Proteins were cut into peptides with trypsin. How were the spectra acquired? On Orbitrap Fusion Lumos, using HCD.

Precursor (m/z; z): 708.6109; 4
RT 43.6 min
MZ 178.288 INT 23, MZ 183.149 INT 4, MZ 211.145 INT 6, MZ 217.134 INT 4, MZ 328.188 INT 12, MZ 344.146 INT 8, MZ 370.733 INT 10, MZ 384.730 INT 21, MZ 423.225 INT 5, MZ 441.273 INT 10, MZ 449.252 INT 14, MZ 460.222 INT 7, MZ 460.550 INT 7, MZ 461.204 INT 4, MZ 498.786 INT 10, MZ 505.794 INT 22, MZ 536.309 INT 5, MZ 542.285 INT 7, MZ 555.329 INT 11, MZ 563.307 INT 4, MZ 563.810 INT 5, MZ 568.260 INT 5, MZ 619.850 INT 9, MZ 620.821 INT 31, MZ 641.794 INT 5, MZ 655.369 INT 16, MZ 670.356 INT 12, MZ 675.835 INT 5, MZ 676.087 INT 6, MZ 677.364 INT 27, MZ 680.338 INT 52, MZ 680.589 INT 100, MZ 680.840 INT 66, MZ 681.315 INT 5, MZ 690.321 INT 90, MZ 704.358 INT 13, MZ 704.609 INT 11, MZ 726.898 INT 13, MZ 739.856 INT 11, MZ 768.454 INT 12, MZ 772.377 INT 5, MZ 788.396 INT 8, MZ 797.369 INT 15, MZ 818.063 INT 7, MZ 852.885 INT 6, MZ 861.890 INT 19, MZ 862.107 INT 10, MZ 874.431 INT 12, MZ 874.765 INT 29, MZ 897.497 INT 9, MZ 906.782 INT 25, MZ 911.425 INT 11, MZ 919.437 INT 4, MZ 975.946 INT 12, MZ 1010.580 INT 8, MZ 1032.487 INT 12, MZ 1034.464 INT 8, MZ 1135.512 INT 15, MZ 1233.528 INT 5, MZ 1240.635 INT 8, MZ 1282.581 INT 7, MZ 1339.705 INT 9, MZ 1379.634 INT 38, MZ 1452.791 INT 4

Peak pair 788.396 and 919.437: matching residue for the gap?
With a residue mass of 131.040, methionine (M) matches the gap of 131.041.

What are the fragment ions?
423.225: y3 +FEK, 536.309: y4 +I, 788.396: y6 +HD, 919.437: y7 +M, 460.222: y7++, 1034.464: y8 +D, 1135.512: y9 +T, 568.260: y9++, 1282.581: y10 +F, 641.794: y10++, 1379.634: y11 +P, 690.321: y11++, 460.550: y11+++, 739.856: y12++ +V, 797.369: y13++ +D, 861.890: y14++ +E, 911.425: y15++ +V, 975.946: y16++ +E, 1032.487: y17++ +L, 874.431: y22+++, 906.782: y23+++ +P, 680.338: y23++++, 211.145: b2 +IP, 655.369: b6, 328.188: b6++, 768.454: b7 +I, 384.730: b7++, 441.273: b8++ +L, 1010.580: b9 +E, 505.794: b9++, 555.329: b10++ +V, 619.850: b11++ +E, 677.364: b12++ +D, 1452.791: b13 +V, 726.898: b13++, 681.315: y11-H2O++, 852.885: y14-H2O++, 183.149: a2, 704.358: precursor-NH3++++, 344.146: internal VED, 461.204: internal PFTD, 542.285: internal PGIHH, 680.589: y23++++ isotope, 680.840: y23++++ 2nd isotope, 704.609: precursor-NH3++++ isotope, 874.765: y22+++ isotope

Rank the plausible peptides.
IPGIHHILEVEDVPFTDMHDIFEK (0.99)